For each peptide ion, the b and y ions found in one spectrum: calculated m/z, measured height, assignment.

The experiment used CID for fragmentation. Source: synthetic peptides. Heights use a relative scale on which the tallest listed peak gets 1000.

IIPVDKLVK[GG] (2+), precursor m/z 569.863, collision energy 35
[456.779, 1000](y7^2) [912.551, 190](y7) [227.175, 40](b2) [878.571, 40](b8) [261.156, 30](y1) [716.430, 20](y5) [513.321, 10](y8^2)

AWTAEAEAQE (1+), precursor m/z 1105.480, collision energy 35
[958.427, 1000](b9) [830.368, 780](b8) [759.331, 440](b7) [630.288, 150](b6) [848.363, 100](y8) [559.251, 70](b5) [547.236, 60](y5) [676.278, 50](y6) [747.316, 50](y7) [430.208, 10](b4)
[476.199, 10](y4)

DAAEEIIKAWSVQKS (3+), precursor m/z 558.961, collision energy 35
[744.906, 1000](y13^2) [709.388, 589](y12^2) [523.803, 548](y9^2) [785.417, 247](b14^2) [644.867, 219](y11^2) [548.304, 178](y5) [721.370, 123](b13^2) [187.071, 110](b2) [467.261, 110](y8^2) [580.345, 96](y10^2)
[516.194, 82](b5) [629.278, 82](b6) [742.362, 82](b7) [461.272, 68](y4) [471.251, 68](b9^2) [805.420, 68](y7) [941.494, 68](b9) [258.108, 55](b3) [387.151, 55](b4) [435.732, 55](b8^2)
[734.383, 55](y6) [1127.573, 41](b10) [234.145, 27](y2) [362.203, 27](y3) [367.695, 27](y6^2) [403.214, 27](y7^2) [564.290, 27](b10^2) [607.806, 27](b11^2) [657.340, 27](b12^2) [870.457, 27](b8)
[780.425, 14](y14^2)

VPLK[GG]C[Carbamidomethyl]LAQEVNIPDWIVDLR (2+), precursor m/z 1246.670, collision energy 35
[1013.541, 1000](y8) [1479.799, 420](b12) [801.462, 250](y6) [1153.603, 100](b9) [1126.625, 80](y9) [1339.737, 80](y11) [896.502, 70](b7) [1024.561, 70](b8) [1366.715, 70](b11) [1468.779, 70](y12)
[825.465, 50](b6) [615.382, 40](y5) [1667.875, 40](y14) [403.230, 30](y3) [502.298, 30](y4) [552.350, 30](b4) [712.381, 30](b5) [1596.838, 30](y13) [1691.879, 30](b14) [798.923, 20](y13^2)
[916.489, 20](y7) [1252.672, 20](b10) [1877.958, 20](b15) [1092.068, 10](y17^2) [1148.609, 10](y18^2) [1780.959, 10](y15) [1940.990, 10](y16) [1991.042, 10](b16)

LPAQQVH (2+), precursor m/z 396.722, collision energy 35
[340.180, 1000](y6^2) [582.299, 210](y5) [156.077, 80](y1) [637.367, 80](b6) [679.352, 80](y6) [211.144, 50](b2) [291.653, 30](y5^2) [383.204, 30](y3) [511.262, 30](y4) [282.181, 20](b3)
[255.145, 10](y2) [538.298, 10](b5)

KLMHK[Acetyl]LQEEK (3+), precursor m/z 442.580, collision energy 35
[599.318, 1000](y9^2) [525.792, 660](b8^2) [542.776, 350](y8^2) [276.155, 320](y2) [408.727, 280](y6^2) [590.313, 210](b9^2) [646.341, 200](y5) [533.257, 180](y4) [477.256, 170](y7^2) [397.241, 160](b6^2)
[510.286, 130](b4) [816.446, 100](y6) [340.699, 90](b5^2) [461.271, 90](b7^2) [147.113, 50](y1) [405.198, 50](y3) [255.646, 40](b4^2) [242.186, 30](b2) [680.391, 30](b5) [793.475, 30](b6)
[323.674, 20](y5^2) [373.227, 20](b3) [953.505, 10](y7)

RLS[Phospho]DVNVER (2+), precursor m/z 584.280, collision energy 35
[616.341, 1000](y5) [552.218, 420](b4) [731.368, 400](y6) [270.192, 230](b2) [517.273, 180](y4) [898.367, 150](y7) [175.119, 110](y1) [651.286, 100](b5) [993.440, 100](b8) [304.162, 80](y2)
[403.230, 70](y3) [864.398, 70](b7) [765.329, 60](b6) [437.191, 30](b3) [506.229, 30](y8^2) [1011.451, 30](y8)

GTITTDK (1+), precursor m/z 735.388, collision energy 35
[464.235, 1000](y4) [363.187, 570](y3) [577.319, 310](y5) [373.208, 250](b4) [589.283, 240](b6) [262.140, 190](y2) [474.256, 80](b5) [678.367, 50](y6) [272.160, 30](b3)